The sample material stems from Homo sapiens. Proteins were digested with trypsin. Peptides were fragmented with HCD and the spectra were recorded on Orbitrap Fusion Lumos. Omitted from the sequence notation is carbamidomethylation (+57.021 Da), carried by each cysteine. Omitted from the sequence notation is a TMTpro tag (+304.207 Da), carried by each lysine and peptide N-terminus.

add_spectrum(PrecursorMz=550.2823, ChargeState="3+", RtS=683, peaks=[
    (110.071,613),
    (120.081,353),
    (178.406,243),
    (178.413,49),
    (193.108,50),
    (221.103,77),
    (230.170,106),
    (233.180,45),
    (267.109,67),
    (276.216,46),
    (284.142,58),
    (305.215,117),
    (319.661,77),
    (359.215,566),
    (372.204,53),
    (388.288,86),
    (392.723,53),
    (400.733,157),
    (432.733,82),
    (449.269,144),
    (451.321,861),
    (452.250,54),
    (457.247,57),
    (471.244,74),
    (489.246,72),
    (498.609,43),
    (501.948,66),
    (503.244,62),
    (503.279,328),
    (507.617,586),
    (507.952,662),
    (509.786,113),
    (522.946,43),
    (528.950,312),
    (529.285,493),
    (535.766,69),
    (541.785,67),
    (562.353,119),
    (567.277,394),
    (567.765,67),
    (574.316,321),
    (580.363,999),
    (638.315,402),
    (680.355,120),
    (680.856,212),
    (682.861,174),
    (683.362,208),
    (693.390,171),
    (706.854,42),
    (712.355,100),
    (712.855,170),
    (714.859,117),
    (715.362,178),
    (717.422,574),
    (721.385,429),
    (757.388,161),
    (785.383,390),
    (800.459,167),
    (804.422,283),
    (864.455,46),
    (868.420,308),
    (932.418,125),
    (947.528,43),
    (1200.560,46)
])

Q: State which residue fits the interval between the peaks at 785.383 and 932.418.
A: The gap amounts to 147.035; the matching residue is methionine (M) with oxidation at residue mass 147.035.

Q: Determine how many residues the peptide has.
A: A total of 8 residues.

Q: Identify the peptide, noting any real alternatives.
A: M(+15.99)DAFM(+15.99)HEK - 0.99

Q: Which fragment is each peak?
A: 110.07 = H immonium; 120.08 = F immonium; 267.11 = internal HE; 305.22 = tag ion; 359.22 = y3 2+; 400.73 = y4-CH4SO 2+; 432.73 = y4 2+; 451.32 = y1; 452.25 = b1; 503.28 = b2-CH4SO; 509.79 = y6-CH4SO 2+; 528.95 = prec-CH4SO 3+; 529.29 = prec-CH4SO 3+ isotope; 541.79 = y6 2+; 562.35 = y2-H2O; 567.28 = b2; 574.32 = b3-CH4SO; 580.36 = y2; 638.32 = b3; 717.42 = y3; 721.39 = b4-CH4SO; 757.39 = a4; 785.38 = b4; 800.46 = y4-CH4SO; 864.46 = y4; 868.42 = b5-CH4SO; 932.42 = b5; 947.53 = y5-CH4SO

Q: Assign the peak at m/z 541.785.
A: The peak at m/z 541.785 is the ion y6 2+, which here means the last 6 residues (AFMHEK), charge 2+.

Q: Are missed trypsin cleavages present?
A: No missed sites.